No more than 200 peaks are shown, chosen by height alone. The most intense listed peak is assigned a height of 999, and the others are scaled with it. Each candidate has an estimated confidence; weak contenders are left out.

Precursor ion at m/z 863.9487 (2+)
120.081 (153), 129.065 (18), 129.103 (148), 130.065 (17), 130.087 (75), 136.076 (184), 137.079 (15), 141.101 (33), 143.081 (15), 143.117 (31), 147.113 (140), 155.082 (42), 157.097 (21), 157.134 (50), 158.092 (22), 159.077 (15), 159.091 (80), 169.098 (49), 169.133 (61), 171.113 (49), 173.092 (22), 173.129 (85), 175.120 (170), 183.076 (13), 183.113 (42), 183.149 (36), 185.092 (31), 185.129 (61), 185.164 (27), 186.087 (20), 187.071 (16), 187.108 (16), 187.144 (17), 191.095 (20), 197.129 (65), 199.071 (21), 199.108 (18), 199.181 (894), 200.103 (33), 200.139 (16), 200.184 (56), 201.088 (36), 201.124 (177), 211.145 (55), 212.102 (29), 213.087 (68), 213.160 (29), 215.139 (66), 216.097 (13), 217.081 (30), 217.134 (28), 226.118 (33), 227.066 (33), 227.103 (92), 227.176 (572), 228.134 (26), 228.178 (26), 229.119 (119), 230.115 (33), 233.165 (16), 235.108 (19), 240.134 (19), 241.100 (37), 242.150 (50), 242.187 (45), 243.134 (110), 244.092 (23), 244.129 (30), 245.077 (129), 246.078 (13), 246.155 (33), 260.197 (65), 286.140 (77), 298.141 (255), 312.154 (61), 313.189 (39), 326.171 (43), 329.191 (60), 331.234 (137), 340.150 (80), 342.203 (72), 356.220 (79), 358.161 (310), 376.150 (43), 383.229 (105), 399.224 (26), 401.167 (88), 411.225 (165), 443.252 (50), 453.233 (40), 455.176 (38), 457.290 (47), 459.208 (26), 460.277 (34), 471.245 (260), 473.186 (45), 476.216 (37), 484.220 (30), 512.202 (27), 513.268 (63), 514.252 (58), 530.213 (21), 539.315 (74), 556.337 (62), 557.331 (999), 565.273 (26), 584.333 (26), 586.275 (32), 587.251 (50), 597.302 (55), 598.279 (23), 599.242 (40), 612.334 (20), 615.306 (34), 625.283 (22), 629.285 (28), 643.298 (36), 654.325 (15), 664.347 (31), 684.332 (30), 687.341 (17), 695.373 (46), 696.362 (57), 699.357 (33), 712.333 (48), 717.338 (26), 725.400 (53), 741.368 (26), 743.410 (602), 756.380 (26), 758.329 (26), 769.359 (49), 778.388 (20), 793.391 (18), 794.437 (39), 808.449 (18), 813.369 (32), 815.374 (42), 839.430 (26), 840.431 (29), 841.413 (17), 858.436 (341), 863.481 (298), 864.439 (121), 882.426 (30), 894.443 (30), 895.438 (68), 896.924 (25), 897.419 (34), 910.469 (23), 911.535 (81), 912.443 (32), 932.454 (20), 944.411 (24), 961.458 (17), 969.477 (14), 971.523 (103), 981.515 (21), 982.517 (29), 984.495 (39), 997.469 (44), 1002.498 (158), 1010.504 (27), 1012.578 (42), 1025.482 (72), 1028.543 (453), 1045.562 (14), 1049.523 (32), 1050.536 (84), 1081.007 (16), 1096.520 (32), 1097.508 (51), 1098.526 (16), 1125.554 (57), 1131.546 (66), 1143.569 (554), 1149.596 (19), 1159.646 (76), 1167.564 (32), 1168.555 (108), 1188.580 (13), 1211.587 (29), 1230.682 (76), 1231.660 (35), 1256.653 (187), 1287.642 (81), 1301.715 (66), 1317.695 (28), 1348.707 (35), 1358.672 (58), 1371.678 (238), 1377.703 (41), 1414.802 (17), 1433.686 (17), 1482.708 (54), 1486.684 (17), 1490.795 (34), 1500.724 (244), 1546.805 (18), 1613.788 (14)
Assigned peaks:
y1	147.113
y2	260.197
y3	331.234
y4	460.277
y5	557.331
y6	743.410
y7	858.436
y8	971.523
y9	1028.543
y10	1143.569
y11	1256.653
y12	1371.678
y13	1500.724
b2	227.176
b3	356.220
b4	471.245
b5	584.333
b6	699.357
b7	756.380
b9	984.495
y1-H2O	129.103
y1-NH3	130.087
y2-H2O	242.187
y4-NH3	443.252
y5-H2O	539.315
y6-H2O	725.400
y7-H2O	840.431
y7-NH3	841.413
y10-H2O	1125.554
y13-H2O	1482.708
b4-H2O	453.233
a2	199.181
a5	556.337
internal GL-CO	143.117
internal AI-CO	157.134
internal GL	171.113
internal EA-CO	173.092
internal EA-H2O	183.076
internal AI	185.129
internal PE-CO	199.108
internal EA	201.088
internal DL-CO	201.124
internal LE-CO	215.139
internal ED-CO	217.081
internal ED-H2O	227.066
internal PE	227.103
internal DL	229.119
internal LE	243.134
internal ED	245.077
internal LDG	286.140
internal PEA	298.141
internal LED-H2O	340.150
internal LED	358.161
internal LDGL	399.224
internal DLDG	401.167
internal PEAI	411.225
internal EDLD	473.186
internal WPEA	484.220
imm(W)	159.091
a2 13C	200.184
b2 13C	228.178
internal ED 13C	246.078
Putative IDs:
1. LLEDLDGLDWPEAIK	99%
PTMs: none | Calculated mass: 1725.8825 Da | Matched intensity: 61% | Cleavages seen: 13 of 14 | Source protein: Leucine--tRNA ligase (leuS, A0ABY3Z6D1) | Species: Streptomyces rimosus | Neutral mass: 1725.883 Da | Stretches of unproven order: none

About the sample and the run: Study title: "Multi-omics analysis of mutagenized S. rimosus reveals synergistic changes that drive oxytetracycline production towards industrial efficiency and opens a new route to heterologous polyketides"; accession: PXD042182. Species of origin: Streptomyces rimosus subsp. rimosus. Conditions of this sample: material: cells. Protease for the digest: trypsin. These spectra were measured on Q Exactive HF. The software merged each recognised isotope cluster into one peak at charge 1.